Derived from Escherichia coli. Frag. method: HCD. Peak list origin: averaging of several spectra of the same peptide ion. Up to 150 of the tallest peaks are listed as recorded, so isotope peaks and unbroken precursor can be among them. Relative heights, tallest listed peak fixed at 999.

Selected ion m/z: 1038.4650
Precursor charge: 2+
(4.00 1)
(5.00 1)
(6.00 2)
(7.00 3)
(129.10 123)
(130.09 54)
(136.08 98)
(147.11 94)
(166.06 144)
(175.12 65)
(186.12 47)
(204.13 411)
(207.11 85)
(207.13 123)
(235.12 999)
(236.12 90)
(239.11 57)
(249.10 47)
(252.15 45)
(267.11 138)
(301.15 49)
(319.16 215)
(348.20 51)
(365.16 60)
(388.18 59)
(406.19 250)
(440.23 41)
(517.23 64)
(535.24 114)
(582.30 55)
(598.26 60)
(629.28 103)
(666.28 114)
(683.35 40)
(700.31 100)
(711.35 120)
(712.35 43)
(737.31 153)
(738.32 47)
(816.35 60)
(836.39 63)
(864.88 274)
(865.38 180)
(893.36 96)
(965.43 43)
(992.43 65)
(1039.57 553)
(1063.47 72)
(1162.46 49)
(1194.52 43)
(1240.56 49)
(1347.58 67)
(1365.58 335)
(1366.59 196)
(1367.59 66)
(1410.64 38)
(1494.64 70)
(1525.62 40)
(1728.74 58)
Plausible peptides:
#1 YAIPHEPSSEEVAMESN[Deamidated]GK (99%)
Intensity explained: 78%
Annotation: 147.11: y1 | 204.13: y2 | 319.16: y3 | 406.19: y4 | 535.24: y5 | 666.28: y6 | 737.31: y7 | 836.39: y8 | 965.43: y9 | 1365.58: y13 | 1494.64: y14 | 816.35: y15 2+ | 1728.74: y16 | 864.88: y16 2+ | 348.20: b3 | 582.30: b5 | 711.35: b6 | 1240.56: b11 | 129.10: y1-H2O | 130.09: y1-NH3 | 186.12: y2-H2O | 301.15: y3-H2O | 388.18: y4-H2O | 517.23: y5-H2O | 1347.58: y13-H2O | 207.11: a2 | 683.35: a6 | 207.13: int. PH-CO | 235.12: int. PH | 239.11: int. HE-CO | 249.10: int. HE-H2O | 267.11: int. HE | 629.28: int. PSSEEV | 136.08: Imm-Y | 236.12: int. PH isotope | 712.35: b6 isotope | 738.32: y7 isotope | 865.38: y16 2+ isotope | 1366.59: y13 isotope | 1367.59: y13 2nd isotope